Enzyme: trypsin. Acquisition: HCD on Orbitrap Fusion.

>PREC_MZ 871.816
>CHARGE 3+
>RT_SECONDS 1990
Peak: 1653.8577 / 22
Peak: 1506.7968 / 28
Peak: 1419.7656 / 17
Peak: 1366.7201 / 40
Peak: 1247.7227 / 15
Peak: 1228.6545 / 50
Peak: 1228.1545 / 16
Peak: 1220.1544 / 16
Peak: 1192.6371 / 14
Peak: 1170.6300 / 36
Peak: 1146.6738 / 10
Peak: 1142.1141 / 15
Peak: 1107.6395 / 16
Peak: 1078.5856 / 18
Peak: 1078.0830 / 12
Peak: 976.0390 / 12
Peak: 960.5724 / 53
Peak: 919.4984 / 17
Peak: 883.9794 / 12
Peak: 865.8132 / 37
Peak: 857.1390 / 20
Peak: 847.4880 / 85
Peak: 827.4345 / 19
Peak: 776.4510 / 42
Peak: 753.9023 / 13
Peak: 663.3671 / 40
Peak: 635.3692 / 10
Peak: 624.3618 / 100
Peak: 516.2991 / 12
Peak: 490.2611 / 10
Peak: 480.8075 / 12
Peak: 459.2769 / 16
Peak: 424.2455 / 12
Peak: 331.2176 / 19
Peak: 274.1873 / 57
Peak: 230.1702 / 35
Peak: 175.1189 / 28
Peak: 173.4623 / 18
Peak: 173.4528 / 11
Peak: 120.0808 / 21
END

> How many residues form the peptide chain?
Peptide length = 20 residues.

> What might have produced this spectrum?
(tmt)-TQGFLALFSGDTGEIK(tmt)SEVR (0.99)

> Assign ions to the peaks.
{"120.0808": "imm. F", "175.1189": "y(1)", "230.1702": "tag ion", "274.1873": "y(2)", "331.2176": "b(1)", "459.2769": "b(2)", "480.8075": "y(6)++", "490.2611": "y(4)", "516.2991": "b(3)", "624.3618": "y(9)++", "635.3692": "a(4)", "663.3671": "b(4)", "753.9023": "y(12)++", "776.4510": "b(5)", "827.4345": "y(13)++", "847.4880": "b(6)", "865.8132": "precursor-H2O+++", "883.9794": "y(14)++", "919.4984": "y(15)++", "960.5724": "b(7)", "976.0390": "y(16)++", "1078.0830": "y(18)++", "1078.5856": "y(18)++ M+1", "1107.6395": "b(8)", "1142.1141": "y(19)++", "1146.6738": "y(8)", "1170.6300": "b(18)++", "1220.1544": "b(19)++", "1247.7227": "y(9)", "1366.7201": "b(11)", "1419.7656": "y(11)", "1506.7968": "y(12)"}

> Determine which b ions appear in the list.
b1, b2, b3, b4, b5, b6, b7, b8, b11, b18 and b19.

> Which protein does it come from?
RuvB-like 2 (RUVBL2, Q9Y230), residues 254 to 273.

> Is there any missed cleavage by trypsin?
1 in total, after K16.